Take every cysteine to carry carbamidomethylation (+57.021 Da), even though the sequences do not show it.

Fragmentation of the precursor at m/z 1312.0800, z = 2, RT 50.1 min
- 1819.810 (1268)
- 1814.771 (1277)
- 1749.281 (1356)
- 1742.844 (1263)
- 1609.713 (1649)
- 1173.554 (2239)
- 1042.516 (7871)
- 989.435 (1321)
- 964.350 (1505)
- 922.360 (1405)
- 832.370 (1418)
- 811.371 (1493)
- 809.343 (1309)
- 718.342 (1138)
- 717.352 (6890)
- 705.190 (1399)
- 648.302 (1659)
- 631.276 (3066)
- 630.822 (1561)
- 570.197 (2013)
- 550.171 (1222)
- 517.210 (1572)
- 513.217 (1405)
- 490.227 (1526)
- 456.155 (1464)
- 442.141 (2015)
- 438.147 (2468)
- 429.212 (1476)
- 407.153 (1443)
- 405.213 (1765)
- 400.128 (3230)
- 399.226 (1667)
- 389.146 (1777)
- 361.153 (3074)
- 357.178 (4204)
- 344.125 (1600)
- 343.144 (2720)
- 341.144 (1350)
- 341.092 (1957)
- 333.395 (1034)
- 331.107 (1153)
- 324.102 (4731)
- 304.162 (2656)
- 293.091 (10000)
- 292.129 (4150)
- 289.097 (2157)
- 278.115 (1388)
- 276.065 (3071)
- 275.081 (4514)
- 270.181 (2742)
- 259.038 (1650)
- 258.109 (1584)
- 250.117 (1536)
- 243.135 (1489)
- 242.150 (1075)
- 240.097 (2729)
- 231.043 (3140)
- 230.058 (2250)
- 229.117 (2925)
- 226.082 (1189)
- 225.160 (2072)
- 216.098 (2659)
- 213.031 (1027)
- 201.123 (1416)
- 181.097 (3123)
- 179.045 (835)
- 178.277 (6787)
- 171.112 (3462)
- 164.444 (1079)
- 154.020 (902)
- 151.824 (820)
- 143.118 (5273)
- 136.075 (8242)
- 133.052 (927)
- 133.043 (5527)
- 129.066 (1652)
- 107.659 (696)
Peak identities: immonium C(cam) = 133.04, b2 = 216.10, y2 = 304.16, y4 = 490.23, y6 = 717.35, y7 = 832.37, y9 = 1042.52, y10 = 1173.55, y13 = 1609.71, y15 = 1819.81
Best hit: TNTNVNCPIECFMPLDVQADRE (90%)
Calculated monoisotopic mass: 2622.1513 Da; Error: -2.2 ppm; Intensity explained: 18%; Backbone bonds with an ion: 9 of 21; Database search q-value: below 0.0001; Protein match: Fibronectin (FN1, P02751)

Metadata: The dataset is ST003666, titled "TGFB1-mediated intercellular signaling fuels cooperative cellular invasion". The sample was obtained from Homo sapiens. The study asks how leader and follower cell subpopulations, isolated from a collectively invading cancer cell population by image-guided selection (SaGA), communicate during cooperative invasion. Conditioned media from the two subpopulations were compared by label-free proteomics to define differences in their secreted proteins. Conditions of this sample: material: conditioned medium; strain: leader subpopulation. Proteolysis was carried out with trypsin. Instrument: Thermo Orbitrap Fusion Lumos Tribrid (fragmentation by HCD).